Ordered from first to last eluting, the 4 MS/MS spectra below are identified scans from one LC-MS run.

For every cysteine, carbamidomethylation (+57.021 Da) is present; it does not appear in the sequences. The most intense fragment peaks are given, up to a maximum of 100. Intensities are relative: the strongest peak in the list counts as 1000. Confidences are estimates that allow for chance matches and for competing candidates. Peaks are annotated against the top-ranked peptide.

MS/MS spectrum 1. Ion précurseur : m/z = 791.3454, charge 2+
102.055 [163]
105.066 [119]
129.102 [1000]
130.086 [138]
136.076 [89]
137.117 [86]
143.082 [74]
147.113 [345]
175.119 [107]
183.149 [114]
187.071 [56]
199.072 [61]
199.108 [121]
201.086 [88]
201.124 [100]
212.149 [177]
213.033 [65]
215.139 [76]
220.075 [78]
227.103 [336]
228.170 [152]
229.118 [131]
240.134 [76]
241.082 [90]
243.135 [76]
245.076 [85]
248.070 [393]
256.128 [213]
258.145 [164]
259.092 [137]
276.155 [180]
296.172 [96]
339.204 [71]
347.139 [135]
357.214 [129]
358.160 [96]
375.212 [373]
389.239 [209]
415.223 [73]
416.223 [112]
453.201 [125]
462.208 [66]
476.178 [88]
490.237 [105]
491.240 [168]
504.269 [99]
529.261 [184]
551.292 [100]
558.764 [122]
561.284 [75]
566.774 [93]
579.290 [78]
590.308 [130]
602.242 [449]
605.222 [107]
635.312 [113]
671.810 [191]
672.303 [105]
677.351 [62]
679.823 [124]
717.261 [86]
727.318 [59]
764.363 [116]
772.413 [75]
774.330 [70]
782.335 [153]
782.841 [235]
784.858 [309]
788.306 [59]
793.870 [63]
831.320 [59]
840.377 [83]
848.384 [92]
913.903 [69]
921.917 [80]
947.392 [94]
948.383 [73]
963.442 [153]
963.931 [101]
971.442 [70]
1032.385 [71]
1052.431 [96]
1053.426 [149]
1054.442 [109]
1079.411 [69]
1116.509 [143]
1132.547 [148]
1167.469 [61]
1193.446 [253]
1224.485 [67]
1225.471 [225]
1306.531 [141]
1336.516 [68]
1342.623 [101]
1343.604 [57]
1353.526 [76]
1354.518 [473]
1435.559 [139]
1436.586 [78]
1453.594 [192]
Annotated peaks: [(129.102, "y1-H2O"), (1354.518, "y11"), (147.113, "y1"), (1193.446, "b10"), (782.841, "parent-NH3++"), (1225.471, "y10"), (389.239, "y3"), (1453.594, "y12"), (529.261, "b5"), (276.155, "y2"), (258.145, "y2-H2O"), (102.055, "imm E"), (782.335, "parent-H2O++"), (228.170, "b2"), (1053.426, "y8"), (1306.531, "b11"), (1435.559, "b12"), (130.086, "y1-NH3"), (357.214, "b3"), (764.363, "y6"), (635.312, "y5"), (504.269, "y4"), (358.160, "DLE internal"), (947.392, "b8"), (339.204, "b3-H2O"), (1336.516, "y11-H2O")]
Assignment: KVEGDCQ(deam)EMDLEK
Estimated confidence: 99%
Explained intensity: 38%
Bond coverage: 10 of 12
Source protein: P antigen family member 4 (PAGE4, O60829)
Measured neutral mass: 1580.676 Da
Stretches of unproven order: G4-D5, C6-Q7

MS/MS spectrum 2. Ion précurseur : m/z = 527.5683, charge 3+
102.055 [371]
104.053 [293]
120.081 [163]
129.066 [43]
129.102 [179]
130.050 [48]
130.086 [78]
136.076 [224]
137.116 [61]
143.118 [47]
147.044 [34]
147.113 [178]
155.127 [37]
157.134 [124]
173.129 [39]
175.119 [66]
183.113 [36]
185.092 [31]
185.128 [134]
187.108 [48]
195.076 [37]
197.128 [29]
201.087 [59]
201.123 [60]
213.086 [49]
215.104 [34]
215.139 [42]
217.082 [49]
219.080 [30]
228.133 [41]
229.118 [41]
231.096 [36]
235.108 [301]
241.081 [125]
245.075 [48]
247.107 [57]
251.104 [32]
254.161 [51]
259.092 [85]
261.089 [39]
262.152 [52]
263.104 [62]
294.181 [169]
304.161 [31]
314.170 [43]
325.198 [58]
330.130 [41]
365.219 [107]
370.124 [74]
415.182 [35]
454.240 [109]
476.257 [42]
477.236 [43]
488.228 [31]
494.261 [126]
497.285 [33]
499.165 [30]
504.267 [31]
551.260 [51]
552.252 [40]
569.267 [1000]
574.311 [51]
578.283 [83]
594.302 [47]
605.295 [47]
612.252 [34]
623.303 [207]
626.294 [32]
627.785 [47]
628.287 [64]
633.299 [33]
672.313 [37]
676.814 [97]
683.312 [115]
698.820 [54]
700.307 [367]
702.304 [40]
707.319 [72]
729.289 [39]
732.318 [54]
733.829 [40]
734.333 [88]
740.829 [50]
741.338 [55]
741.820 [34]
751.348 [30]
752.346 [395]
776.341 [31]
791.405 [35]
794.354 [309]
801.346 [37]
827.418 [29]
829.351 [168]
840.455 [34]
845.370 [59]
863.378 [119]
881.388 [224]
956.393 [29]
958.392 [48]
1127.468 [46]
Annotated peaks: [(569.267, "b5"), (752.346, "y6"), (102.055, "imm E"), (700.307, "b6"), (104.053, "imm M"), (881.388, "y7"), (623.303, "y5"), (129.102, "y1-H2O"), (147.113, "y1"), (294.181, "y2"), (829.351, "b7"), (120.081, "imm F"), (494.261, "y4"), (241.081, "EE-H2O internal"), (863.378, "y7-H2O"), (454.240, "b4"), (365.219, "y3"), (734.333, "y6-H2O"), (259.092, "EE internal"), (130.086, "y1-NH3"), (201.087, "AE internal"), (325.198, "b3"), (254.161, "b2"), (551.260, "b5-H2O"), (217.082, "ED-CO internal"), (245.075, "ED internal"), (958.392, "b8"), (605.295, "y5-H2O"), (477.236, "y4-NH3"), (330.130, "EQ(deam)A internal"), (261.089, "ME internal"), (672.313, "a6"), (183.113, "y3++"), (231.096, "EE-CO internal"), (415.182, "b7++")]
Assignment: RPAEDMEEEQ(deam)AFK
Estimated confidence: 99%
Explained intensity: 58%
Bond coverage: 11 of 12
Source protein: Heterogeneous nuclear ribonucleoprotein K (HNRNPK, P61978)
Measured neutral mass: 1579.683 Da
Stretches of unproven order: R1-P2

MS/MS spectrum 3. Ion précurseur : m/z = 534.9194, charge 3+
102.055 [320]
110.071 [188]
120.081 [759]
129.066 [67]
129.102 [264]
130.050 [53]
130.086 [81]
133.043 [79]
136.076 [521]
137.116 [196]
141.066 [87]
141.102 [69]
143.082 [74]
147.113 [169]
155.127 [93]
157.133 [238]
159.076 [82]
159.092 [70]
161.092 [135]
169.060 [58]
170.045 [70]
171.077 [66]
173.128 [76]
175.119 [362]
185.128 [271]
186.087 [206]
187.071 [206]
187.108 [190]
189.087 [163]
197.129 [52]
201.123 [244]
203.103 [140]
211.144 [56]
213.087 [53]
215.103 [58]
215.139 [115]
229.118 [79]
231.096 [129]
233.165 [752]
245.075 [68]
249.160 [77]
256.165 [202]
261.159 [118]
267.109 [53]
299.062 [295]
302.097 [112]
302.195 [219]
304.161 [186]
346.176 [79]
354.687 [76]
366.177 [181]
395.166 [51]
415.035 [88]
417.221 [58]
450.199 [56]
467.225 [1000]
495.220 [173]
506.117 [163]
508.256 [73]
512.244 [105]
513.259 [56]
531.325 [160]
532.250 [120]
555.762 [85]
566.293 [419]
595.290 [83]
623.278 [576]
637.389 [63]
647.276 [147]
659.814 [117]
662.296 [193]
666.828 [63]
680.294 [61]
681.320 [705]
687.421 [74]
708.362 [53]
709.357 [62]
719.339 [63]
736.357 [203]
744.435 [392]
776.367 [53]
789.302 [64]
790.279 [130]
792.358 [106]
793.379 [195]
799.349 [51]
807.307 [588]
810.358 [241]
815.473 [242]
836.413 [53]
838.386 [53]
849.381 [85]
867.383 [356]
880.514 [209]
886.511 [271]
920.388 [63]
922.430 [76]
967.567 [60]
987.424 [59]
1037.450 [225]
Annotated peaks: [(467.225, "y3"), (681.320, "y5"), (623.278, "b5"), (136.076, "imm Y"), (566.293, "y4"), (175.119, "y1"), (867.383, "y7"), (102.055, "imm E"), (201.123, "a2"), (810.358, "y6"), (1037.450, "b9"), (736.357, "b6"), (793.379, "b7"), (110.071, "imm H"), (304.161, "y2"), (366.177, "b3"), (495.220, "b4"), (302.097, "GED internal"), (792.358, "y6-H2O"), (849.381, "y7-H2O"), (229.118, "b2"), (922.430, "b8"), (719.339, "b6-NH3"), (450.199, "y3-NH3"), (708.362, "a6"), (395.166, "HEQ internal")]
Assignment: DLHEQLGEDVYER
Estimated confidence: 99%
Explained intensity: 39%
Bond coverage: 11 of 12
Source protein: GTP-binding protein REM 1 (REM1, O75628)
Measured neutral mass: 1601.736 Da
Stretches of unproven order: D1-L2

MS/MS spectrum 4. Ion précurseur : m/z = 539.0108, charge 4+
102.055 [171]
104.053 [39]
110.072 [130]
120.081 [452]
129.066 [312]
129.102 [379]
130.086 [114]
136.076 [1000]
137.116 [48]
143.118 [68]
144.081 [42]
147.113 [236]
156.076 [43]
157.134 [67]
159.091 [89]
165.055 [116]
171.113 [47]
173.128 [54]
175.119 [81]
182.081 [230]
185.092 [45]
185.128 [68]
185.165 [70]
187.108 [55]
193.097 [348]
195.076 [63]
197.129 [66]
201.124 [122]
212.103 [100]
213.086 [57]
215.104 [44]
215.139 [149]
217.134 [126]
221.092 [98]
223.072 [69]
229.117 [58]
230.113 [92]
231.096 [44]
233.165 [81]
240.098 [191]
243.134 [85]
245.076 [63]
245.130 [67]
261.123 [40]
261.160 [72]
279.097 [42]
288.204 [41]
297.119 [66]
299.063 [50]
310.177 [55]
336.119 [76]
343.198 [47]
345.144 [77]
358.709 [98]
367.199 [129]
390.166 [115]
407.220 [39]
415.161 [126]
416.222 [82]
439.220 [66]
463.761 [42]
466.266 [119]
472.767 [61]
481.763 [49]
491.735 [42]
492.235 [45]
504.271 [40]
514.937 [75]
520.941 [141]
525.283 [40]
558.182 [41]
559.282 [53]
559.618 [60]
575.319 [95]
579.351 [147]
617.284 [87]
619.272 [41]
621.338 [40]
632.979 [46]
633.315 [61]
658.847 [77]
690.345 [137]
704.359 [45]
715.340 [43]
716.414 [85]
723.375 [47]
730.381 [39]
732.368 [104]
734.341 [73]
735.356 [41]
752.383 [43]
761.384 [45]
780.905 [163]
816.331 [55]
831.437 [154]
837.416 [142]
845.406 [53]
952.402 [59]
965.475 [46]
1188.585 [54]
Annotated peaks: [(136.076, "imm Y"), (120.081, "imm F"), (129.102, "y1-H2O"), (193.097, "GY-CO internal"), (147.113, "y1"), (240.098, "b2-H2O"), (102.055, "a1"), (780.905, "y13++"), (831.437, "y7"), (579.351, "y5"), (520.941, "y13+++"), (110.072, "imm H"), (367.199, "y3"), (217.134, "PF-CO internal"), (201.124, "DL-CO internal"), (466.266, "y4"), (130.086, "y1-NH3"), (358.709, "y6++"), (221.092, "GY internal"), (230.113, "a2"), (716.414, "y6"), (416.222, "y7++"), (658.847, "y11++"), (336.119, "GYD internal"), (245.130, "PF internal"), (297.119, "b3-H2O"), (245.076, "ED internal"), (472.767, "y8++"), (559.618, "y14+++ isotope"), (229.117, "DL internal"), (213.086, "DP internal"), (310.177, "y2"), (1188.585, "y10"), (559.282, "y14+++"), (723.375, "y12-H2O++"), (185.092, "DP-CO internal"), (279.097, "YD internal"), (730.381, "PFKEDL internal")]
Assignment: EQGYDPFKEDLN(deam)HLVGYK
Estimated confidence: 99%
Explained intensity: 55%
Bond coverage: 12 of 17
Source protein: Nucleotide triphosphate diphosphatase NUDT15 (NUDT15, Q9NV35)
Measured neutral mass: 2152.014 Da
Stretches of unproven order: E1-Y4, P6-F7, E9-D10

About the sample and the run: The material is from Homo sapiens. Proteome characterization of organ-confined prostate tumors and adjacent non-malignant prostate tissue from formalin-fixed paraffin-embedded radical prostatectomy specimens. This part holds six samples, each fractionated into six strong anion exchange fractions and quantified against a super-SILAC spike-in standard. Recorded for this sample: material: prostate tissue, FFPE radical prostatectomy; extract: whole cell protein extract, FASP digest; method: super-SILAC spike-in, SAX fractionation, Q Exactive. Protease used: trypsin. Acquired with HCD fragmentation.